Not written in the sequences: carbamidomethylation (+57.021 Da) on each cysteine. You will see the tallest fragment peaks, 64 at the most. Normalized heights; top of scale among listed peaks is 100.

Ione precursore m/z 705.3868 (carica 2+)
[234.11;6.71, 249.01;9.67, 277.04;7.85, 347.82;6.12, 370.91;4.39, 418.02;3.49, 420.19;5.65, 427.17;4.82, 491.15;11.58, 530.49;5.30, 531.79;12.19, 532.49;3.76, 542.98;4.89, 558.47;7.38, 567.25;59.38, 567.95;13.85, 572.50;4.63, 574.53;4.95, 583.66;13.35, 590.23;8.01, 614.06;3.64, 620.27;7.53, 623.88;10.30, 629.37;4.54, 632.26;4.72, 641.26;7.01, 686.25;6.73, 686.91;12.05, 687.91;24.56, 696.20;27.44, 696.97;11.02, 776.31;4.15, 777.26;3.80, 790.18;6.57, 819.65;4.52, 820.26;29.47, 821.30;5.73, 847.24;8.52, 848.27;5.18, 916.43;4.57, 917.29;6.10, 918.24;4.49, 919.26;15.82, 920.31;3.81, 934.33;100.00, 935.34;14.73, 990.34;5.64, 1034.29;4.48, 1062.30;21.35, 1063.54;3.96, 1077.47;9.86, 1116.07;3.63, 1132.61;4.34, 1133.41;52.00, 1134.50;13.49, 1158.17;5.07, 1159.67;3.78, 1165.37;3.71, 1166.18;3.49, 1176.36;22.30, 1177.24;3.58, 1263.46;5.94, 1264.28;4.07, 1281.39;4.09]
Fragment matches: y2 +SK 234.11; y4 +SV 420.19; y5 +A 491.15; y6 +E 620.27; y8 +LS 820.26; y9 +N 934.33; y10 +K 1062.30; y10^2 531.79; y11 +A 1133.41; y11^2 567.25; y12^2 +I 623.88; b2 +YI 277.04; b5 +AKN 590.23; b7 +LS 790.18; b8 +E 919.26; b9 +A 990.34; b10 +S 1077.47; b11 +V 1176.36; b12 +S 1263.46; y9-H2O 916.43; y9-NH3 917.29; b6-NH3 686.25; a2 249.01; prec-H2O^2 696.20; y8+i 821.30; y9-NH3+i 918.24; b8+i 920.31; y9+i 935.34; y11+i 1134.50; b11+i 1177.24; b12+i 1264.28
Top hit: YIAKNLSEASVSK (99%)
Mods: none
Calculated mass: 1408.7562 Da
Explained intensity: 71%
Backbone bonds with an ion: 11 of 12
Protein's organism: Trichococcus patagoniensis
Residues the ladder does not order: L6-S7

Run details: Organism(s): Trichococcus patagoniensis. Conditions of this sample: strain: DSM 18806T; material: cells; treatment: growth at 0 °C; extract: French press lysate, in-gel tryptic digest; fraction: gel slice d. Digest: trypsin. The fragmentation method was CID, and the measurements were made on LTQ Orbitrap. Fragment tolerance: 0.5 m/z.